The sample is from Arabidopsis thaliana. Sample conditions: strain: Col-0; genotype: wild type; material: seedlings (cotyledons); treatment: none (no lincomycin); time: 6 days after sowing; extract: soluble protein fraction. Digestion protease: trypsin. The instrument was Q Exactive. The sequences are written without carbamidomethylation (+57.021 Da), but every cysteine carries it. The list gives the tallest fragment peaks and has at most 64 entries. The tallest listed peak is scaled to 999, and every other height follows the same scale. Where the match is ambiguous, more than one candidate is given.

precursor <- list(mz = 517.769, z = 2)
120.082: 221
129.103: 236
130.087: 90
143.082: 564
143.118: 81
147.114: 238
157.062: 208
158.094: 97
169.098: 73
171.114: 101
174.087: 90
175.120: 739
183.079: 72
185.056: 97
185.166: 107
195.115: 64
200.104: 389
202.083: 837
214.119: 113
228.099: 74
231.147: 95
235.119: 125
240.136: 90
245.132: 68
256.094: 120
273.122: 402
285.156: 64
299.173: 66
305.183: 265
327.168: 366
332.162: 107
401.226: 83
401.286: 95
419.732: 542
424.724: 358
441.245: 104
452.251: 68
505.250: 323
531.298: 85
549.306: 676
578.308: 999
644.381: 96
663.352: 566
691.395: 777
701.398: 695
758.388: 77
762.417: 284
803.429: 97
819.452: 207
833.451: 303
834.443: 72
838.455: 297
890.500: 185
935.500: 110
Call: SNAVNPFSAK (99%)
Mods: none | Share of listed intensity explained: 36% | Order not shown by the fragments: S1-N2, S8-A9
Peak labels: [(147.114, "y1"), (305.183, "y3"), (452.251, "y4"), (549.306, "y5"), (663.352, "y6"), (762.417, "y7"), (833.451, "y8"), (202.083, "b2"), (273.122, "b3"), (129.103, "y1-H2O"), (130.087, "y1-NH3"), (531.298, "y5-H2O"), (185.056, "b2-NH3"), (256.094, "b3-NH3"), (174.087, "a2"), (285.156, "int NAV"), (332.162, "int PFS"), (120.082, "Imm-F")]